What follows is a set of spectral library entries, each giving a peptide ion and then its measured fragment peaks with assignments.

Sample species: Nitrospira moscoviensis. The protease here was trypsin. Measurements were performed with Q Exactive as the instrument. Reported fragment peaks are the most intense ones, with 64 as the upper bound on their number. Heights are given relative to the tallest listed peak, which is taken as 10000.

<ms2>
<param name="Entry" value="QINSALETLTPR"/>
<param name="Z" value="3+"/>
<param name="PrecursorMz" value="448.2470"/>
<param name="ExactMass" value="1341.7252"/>
<x>98.984 101.071 102.055 110.071 120.081 129.066 129.102 130.065 136.075 143.118 147.112 149.023 158.092 167.055 171.112 174.087 175.118 184.071 187.143 196.144 197.128 201.123 202.082 209.052 213.086 214.154 215.138 223.063 224.063 225.041 225.061 226.081 228.134 242.149 243.133 255.108 255.144 267.874 272.171 273.118 329.191 338.181 356.193 360.027 361.024 373.219 407.203 408.185 425.213 442.276 443.223 452.214 468.292 478.237 486.303 496.248 514.259 569.334 587.265 587.348 698.379 716.391 811.457 836.159</x>
<h>1681 2209 7769 2917 2825 1727 3425 1245 1472 1544 1252 2620 1063 1444 1152 1119 5605 1464 4407 1587 7163 3074 1711 1234 1821 3191 1858 1945 1445 1438 1132 1003 1244 2001 1495 1245 5024 1078 6753 2432 2439 1740 2023 2759 4055 7471 1617 3789 2184 1896 1886 1252 1292 2483 5181 3303 2445 1025 1245 10000 6235 4045 1105 1151</h>
<ann>"" "a(1)" "imm E" "" "" "" "" "" "" "" "" "" "y(1)-NH3" "" "" "internal-NS-CO" "y(1)" "internal-NS-H2O" "internal-TL-CO" "" "internal-TL-H2O" "" "internal-NS" "" "" "a(2)" "internal-TL" "" "" "" "" "" "internal-IN" "b(2)" "internal-LE" "internal-NSA-H2O" "y(2)-NH3" "" "y(2)" "internal-NSA" "" "b(3)-H2O" "b(3)" "" "" "y(3)" "" "" "b(4)-H2O" "" "b(4)" "" "y(4)-H2O" "" "y(4)" "b(5)-H2O" "b(5)" "y(5)-H2O" "" "y(5)" "y(6)-H2O" "y(6)" "y(7)-H2O" ""</ann>
</ms2>
Estimated probability: 99%

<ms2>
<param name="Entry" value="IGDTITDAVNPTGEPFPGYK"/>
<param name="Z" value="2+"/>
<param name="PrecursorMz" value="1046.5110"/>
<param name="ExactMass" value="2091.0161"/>
<x>155.080 169.132 174.450 187.143 215.137 217.081 223.032 247.646 256.091 274.101 286.136 288.117 301.012 310.175 312.154 318.143 341.179 359.192 367.197 369.175 385.170 387.185 394.460 399.199 454.266 464.248 472.276 482.260 499.211 500.270 511.205 611.310 629.291 708.366 743.337 769.365 787.382 894.425 1092.530 1206.570 1305.643 1306.635 1376.679 1491.688 1592.746 1882.607</x>
<h>682 547 530 786 948 835 757 511 591 1552 1262 1026 601 1028 811 927 1360 1031 617 2126 1681 3201 563 695 783 10000 1614 837 943 1240 598 699 1165 5986 864 772 818 1343 4177 2168 1208 1254 1277 1000 1722 768</h>
<ann>"internal-PG" "" "" "internal-TI-CO" "internal-TI" "internal-DT" "" "" "internal-GDT-H2O" "internal-GDT" "b(3)" "internal-TDA" "" "y(2)" "" "internal-PGY" "" "a(4)" "y(3)" "b(4)-H2O" "internal-PTGE" "b(4)" "" "internal-PFPG" "" "y(4)" "a(5)" "b(5)-H2O" "" "b(5)" "" "y(5)" "internal-PTGEPF" "y(6)" "" "b(8)-H2O" "b(8)" "y(8)" "y(10)" "y(11)" "y(12)" "" "y(13)" "y(14)" "y(15)" ""</ann>
</ms2>
Estimated probability: 99%

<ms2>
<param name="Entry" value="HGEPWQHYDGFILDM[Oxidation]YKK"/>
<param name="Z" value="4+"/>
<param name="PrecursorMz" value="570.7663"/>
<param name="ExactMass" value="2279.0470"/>
<x>158.091 159.091 171.112 173.128 175.118 183.148 187.142 188.073 195.086 199.179 209.138 211.142 228.134 233.094 237.133 240.170 263.068 267.149 271.175 275.206 284.195 292.164 306.118 324.128 359.240 384.259 422.690 436.691 456.291 503.289 518.225 540.347 554.363 575.736 576.237 585.301 595.240 597.278 600.275 604.243 616.377 636.327 637.319 663.780 664.287 677.776 678.286 700.328 733.340 735.315 749.415 766.344 813.408 821.441 828.338 847.433 872.369 873.392 874.380 877.487 878.482 879.493 986.465 1881.599</x>
<h>1454 1957 1313 1621 9727 1721 1197 934 2216 1175 3088 1195 1033 1804 3563 3604 1019 1469 2087 1258 2716 1296 1179 1380 1148 2091 926 1648 10000 1712 969 1770 1734 1495 1512 1487 1098 1772 1244 3913 1098 1542 892 3928 4440 1201 1422 1470 1105 1509 1958 933 2294 908 882 952 1041 4982 2454 1298 2012 3850 1210 943</h>
<ann>"" "imm W" "" "" "" "" "" "" "b(2)" "" "" "" "" "" "" "" "" "" "" "y(2)" "" "" "b(3)-H2O" "b(3)" "" "" "" "b(7)++" "" "" "b(8)++" "" "" "b(9)++" "b(9)++ iso1" "y(4)" "b(10)-H2O++" "" "" "b(10)++" "" "y(5)-CH4SO" "" "" "" "b(11)++" "" "y(5)" "" "b(6)" "y(6)-CH4SO" "" "y(6)" "" "" "" "b(7)" "" "" "" "" "" "" ""</ann>
</ms2>
Estimated probability: 99%